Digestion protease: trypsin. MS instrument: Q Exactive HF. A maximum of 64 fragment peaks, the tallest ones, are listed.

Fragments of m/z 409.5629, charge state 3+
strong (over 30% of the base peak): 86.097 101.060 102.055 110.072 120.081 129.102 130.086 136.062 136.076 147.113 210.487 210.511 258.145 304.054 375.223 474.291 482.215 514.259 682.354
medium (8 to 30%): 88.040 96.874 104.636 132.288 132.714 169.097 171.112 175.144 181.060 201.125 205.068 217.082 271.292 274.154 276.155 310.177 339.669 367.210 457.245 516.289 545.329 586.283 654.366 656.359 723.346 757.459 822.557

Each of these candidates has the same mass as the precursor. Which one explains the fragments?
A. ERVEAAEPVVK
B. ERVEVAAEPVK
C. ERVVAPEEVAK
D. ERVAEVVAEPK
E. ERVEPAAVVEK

Answer: E
Per candidate, the matched b and y ions number 2 for A, 2 for B, 1 for C, 1 for D and 7 for E.

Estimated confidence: 99%
Peak annotations:
102.055  a1+
129.102  y1-H2O+
130.086  y1-NH3+
147.113  y1+
258.145  y2-H2O+
276.155  y2+
367.210  b3-H2O+
375.223  y3+
474.291  y4+
514.259  b4+
545.329  y5+
682.354  b6+